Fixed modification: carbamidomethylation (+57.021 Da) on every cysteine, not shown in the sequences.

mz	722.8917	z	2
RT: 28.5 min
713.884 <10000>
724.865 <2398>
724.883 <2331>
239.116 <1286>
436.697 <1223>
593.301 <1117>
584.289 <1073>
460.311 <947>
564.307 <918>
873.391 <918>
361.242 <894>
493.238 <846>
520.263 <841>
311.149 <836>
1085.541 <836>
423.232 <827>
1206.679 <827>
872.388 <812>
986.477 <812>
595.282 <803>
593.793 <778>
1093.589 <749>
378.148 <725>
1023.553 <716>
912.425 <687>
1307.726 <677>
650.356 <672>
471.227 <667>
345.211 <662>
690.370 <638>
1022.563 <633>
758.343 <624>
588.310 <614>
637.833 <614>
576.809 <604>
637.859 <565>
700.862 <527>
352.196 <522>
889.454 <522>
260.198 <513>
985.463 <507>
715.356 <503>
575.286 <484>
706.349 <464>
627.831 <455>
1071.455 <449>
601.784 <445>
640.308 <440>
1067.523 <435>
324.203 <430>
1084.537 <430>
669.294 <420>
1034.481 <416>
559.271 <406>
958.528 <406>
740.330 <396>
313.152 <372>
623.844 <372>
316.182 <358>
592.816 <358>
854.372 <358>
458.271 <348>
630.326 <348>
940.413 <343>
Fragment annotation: 713.884: p-H2O²⁺ | 239.116: b(2) | 436.697: b(8)²⁺ | 593.301: b(11)²⁺ | 584.289: b(11)-H2O²⁺ | 460.311: y(4) | 361.242: y(3) | 493.238: b(9)²⁺ | 423.232: b(4) | 1206.679: y(11) | 872.388: b(8) | 595.282: b(6) | 1093.589: y(10) | 1307.726: y(12) | 1022.563: y(9) | 758.343: b(7) | 352.196: b(3) | 260.198: y(2) | 985.463: b(9) | 1067.523: b(10)-NH3 | 324.203: a(3) | 1084.537: b(10) | 740.330: b(7)-H2O | 854.372: b(8)-H2O
Best match: HTIAGDYNLVTLK
Match probability: 99%
Close rivals: -
Modifications: none | Monoisotopic mass: 1443.7722 Da | Cleavages seen: 10 of 12 | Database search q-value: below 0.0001 | Order not fixed by the main ion series: G5-D6, L12-K13

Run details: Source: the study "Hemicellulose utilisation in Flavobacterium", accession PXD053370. Organism of origin: Flavobacterium sp. F52. Sample details: strain: DSM2064 (UW101); material: whole cells; medium: minimal A medium with xyloglucan. The proteins were cleaved with trypsin. Acquisition was done on Orbitrap Fusion.